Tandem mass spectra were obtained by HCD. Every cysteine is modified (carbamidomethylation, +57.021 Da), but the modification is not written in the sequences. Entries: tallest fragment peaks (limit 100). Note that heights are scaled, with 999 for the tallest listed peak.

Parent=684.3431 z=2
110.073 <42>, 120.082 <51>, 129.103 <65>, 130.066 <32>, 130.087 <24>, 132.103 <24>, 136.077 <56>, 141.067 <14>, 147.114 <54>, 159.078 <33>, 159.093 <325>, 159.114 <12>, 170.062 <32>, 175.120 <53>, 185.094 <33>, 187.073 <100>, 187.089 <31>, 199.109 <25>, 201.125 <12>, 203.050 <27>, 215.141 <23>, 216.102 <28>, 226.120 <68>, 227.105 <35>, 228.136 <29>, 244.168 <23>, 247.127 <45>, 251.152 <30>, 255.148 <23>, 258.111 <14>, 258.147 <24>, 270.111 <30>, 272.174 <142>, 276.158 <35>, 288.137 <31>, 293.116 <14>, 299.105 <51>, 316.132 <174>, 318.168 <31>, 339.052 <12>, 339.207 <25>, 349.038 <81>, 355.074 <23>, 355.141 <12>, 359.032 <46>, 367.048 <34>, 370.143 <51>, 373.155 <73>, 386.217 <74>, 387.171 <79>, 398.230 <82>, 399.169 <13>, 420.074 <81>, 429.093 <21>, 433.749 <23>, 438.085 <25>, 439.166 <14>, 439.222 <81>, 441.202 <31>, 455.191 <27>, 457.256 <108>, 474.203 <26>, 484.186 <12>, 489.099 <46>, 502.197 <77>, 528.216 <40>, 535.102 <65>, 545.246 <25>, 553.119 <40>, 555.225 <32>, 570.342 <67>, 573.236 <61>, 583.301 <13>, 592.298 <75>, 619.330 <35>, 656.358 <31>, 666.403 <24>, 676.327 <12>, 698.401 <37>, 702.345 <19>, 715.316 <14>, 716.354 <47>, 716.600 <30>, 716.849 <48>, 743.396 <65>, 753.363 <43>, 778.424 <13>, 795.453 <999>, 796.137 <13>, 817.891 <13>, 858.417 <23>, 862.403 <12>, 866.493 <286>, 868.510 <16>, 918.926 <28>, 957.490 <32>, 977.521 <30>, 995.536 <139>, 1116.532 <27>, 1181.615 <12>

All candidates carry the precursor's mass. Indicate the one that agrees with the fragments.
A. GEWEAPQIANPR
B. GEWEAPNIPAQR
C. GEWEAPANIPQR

A

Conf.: high, 99%
Peak identities: 795.453 y7 | 159.093 W immonium | 866.493 y8 | 316.132 EW internal | 272.174 y2 | 995.536 y9 | 457.256 y4 | 187.073 b2 | 398.230 y7++ | 387.171 WEA internal | 502.197 b4 | 386.217 y3 | 373.155 b3 | 226.120 PQ internal | 570.342 y5 | 573.236 b5 | 175.120 y1 | 698.401 y6 | 159.078 a2 | 555.225 b5-H2O | 288.137 EW-CO internal | 977.521 y9-H2O | 474.203 a4 | 339.207 PQI internal | 433.749 y8++ | 255.148 y2-NH3 | 778.424 y7-NH3 | 1181.615 y10 | 355.141 b3-H2O | 484.186 b4-H2O